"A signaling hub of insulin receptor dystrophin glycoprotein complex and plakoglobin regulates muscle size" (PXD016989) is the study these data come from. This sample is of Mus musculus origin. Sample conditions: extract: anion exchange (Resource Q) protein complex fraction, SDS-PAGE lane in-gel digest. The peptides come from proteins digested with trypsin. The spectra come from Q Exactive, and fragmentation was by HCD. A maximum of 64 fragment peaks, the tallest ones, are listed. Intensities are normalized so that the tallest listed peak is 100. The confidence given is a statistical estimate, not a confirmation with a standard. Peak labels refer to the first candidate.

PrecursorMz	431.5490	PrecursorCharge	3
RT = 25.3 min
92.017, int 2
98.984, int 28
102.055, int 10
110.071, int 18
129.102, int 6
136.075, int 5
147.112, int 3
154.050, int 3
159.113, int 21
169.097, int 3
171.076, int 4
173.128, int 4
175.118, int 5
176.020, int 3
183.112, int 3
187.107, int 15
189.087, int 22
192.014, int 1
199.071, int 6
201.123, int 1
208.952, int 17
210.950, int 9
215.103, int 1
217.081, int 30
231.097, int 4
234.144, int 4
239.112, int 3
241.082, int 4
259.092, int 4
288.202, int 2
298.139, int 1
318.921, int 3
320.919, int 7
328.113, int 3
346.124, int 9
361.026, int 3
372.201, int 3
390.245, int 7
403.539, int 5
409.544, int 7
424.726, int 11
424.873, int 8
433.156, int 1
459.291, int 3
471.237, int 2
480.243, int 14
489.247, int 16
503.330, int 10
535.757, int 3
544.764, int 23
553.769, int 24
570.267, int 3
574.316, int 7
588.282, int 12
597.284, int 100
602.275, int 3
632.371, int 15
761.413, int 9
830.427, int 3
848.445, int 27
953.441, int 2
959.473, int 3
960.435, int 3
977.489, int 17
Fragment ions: 147.112 = y1 | 234.144 = y2 | 390.245 = y3 | 503.330 = y4 | 632.371 = y5 | 761.413 = y6 | 848.445 = y7 | 424.726 = y7(2+) | 977.489 = y8 | 489.247 = y8(2+) | 553.769 = y9(2+) | 597.284 = y10(2+) | 187.107 = b2 | 129.102 = y1-H2O | 372.201 = y6-H2O(2+) | 830.427 = y7-H2O | 959.473 = y8-H2O | 480.243 = y8-H2O(2+) | 544.764 = y9-H2O(2+) | 588.282 = y10-H2O(2+) | 169.097 = b2-H2O | 298.139 = b3-H2O | 159.113 = a2 | 189.087 = int SE-CO | 199.071 = int SE-H2O | 217.081 = int SE | 231.097 = int EE-CO | 241.082 = int EE-H2O | 259.092 = int EE | 328.113 = int SEE-H2O | 346.124 = int SEE | 433.156 = int SEES | 102.055 = immonium E
Candidate sequences:
1) VSEESEELRSK: 0.99
PTMs: none
Molecular formula: C52H89N15O23
Precursor mass error: -0.3 ppm
Matched intensity: 72%